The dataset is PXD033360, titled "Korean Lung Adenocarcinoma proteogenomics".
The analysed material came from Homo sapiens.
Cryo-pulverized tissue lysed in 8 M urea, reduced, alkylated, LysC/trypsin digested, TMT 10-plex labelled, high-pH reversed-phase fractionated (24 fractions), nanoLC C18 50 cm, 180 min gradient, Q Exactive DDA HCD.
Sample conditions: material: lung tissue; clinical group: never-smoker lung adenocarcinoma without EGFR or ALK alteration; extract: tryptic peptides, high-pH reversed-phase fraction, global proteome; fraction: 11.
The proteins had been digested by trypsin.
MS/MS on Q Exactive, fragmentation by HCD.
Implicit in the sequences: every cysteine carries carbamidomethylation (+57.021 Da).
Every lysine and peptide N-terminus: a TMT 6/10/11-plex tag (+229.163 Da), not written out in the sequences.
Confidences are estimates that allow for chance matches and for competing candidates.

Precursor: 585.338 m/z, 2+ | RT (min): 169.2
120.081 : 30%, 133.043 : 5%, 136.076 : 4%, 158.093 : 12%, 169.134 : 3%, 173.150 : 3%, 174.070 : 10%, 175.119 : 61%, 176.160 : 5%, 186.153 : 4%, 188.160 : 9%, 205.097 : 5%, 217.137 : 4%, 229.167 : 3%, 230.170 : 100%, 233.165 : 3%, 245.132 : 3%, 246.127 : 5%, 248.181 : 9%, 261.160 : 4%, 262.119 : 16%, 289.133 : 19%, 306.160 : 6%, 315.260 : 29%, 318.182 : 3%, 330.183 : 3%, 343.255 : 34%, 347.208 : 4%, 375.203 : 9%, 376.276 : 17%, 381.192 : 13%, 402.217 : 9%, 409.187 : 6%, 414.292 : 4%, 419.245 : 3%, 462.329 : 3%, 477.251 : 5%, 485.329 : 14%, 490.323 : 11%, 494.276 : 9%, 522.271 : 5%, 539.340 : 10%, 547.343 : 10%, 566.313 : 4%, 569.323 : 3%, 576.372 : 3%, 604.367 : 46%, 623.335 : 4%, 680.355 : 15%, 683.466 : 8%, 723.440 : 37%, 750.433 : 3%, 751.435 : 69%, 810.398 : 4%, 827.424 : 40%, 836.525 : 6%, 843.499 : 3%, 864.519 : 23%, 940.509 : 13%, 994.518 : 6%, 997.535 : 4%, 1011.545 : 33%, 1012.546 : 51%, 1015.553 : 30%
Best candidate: IFGGFLMR (firm, 99%)
Modified residues: only the fixed ones
Formula: C53[13C]4H89N12[15N]O11S
Monoisotopic mass: 1168.6630 Da
Matched intensity: 68%
Bonds covered: 7 of 7
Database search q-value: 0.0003
Protein: Acyl-coenzyme A thioesterase 9, mitochondrial (ACOT9, Q9Y305)
Location: 310-317
Species: Homo sapiens
Order not shown by the fragments: none
What each peak is: 175.119 is y1, 306.160 is y2, 419.245 is y3, 566.313 is y4, 623.335 is y5, 680.355 is y6, 827.424 is y7, 343.255 is b1, 490.323 is b2, 547.343 is b3, 604.367 is b4, 751.435 is b5, 864.519 is b6, 158.093 is y1-NH3, 289.133 is y2-NH3, 402.217 is y3-NH3, 810.398 is y7-NH3, 315.260 is a1, 462.329 is a2, 576.372 is a4, 723.440 is a5, 836.525 is a6, 205.097 is FG internal, 217.137 is LM-CO internal, 233.165 is FL-CO internal, 245.132 is LM internal, 261.160 is FL internal, 262.119 is FGG internal, 318.182 is GFL internal, 375.203 is GGFL internal, 409.187 is FGGF internal, 120.081 is immonium F, 230.170 is whole tag